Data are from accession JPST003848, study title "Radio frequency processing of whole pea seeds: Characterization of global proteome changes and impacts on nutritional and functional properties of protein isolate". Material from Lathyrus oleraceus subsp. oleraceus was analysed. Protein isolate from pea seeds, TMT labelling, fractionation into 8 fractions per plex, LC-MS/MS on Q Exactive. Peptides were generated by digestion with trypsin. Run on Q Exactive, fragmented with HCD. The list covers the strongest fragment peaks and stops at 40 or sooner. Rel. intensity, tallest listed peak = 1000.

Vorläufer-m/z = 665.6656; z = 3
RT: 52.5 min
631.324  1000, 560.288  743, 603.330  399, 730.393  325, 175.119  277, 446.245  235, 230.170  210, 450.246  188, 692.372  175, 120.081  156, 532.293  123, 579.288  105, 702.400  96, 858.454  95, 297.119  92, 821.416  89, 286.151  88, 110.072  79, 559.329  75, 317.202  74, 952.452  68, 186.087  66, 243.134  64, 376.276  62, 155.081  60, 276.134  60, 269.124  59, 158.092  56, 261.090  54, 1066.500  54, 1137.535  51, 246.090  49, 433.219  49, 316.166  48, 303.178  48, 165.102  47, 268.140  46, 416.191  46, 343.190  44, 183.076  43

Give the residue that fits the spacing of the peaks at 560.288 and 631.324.
A difference of 71.036 is observed; it matches alanine (A), residue mass 71.037.

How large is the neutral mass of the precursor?
1993.975 Da. Working: subtract the proton mass 1.00728 from the m/z, then multiply by 3.

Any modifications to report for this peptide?
Yes; a TMT 6/10/11-plex tag on the N-terminus.

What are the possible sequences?
(tmt)-SENAVQANMELEFQR, near certain, 99%

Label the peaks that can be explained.
- 175.119: y1
- 303.178: y2
- 450.246: y3
- 579.288: y4
- 692.372: y5
- 821.416: y6
- 952.452: y7
- 1066.500: y8
- 1137.535: y9
- 317.202: b1
- 446.245: b2
- 560.288: b3
- 631.324: b4
- 730.393: b5
- 858.454: b6
- 158.092: y1-NH3
- 286.151: y2-NH3
- 433.219: y3-NH3
- 532.293: a3
- 603.330: a4
- 702.400: a5
- 186.087: internal-NA
- 243.134: internal-EL
- 246.090: internal-NM
- 261.090: internal-ME
- 276.134: internal-FQ
- 120.081: immonium F
- 230.170: intact tag

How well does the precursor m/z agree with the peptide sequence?
The error is +1.0 ppm, given a calculated m/z of 665.6650.

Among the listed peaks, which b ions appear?
b1, b2, b3, b4, b5 and b6.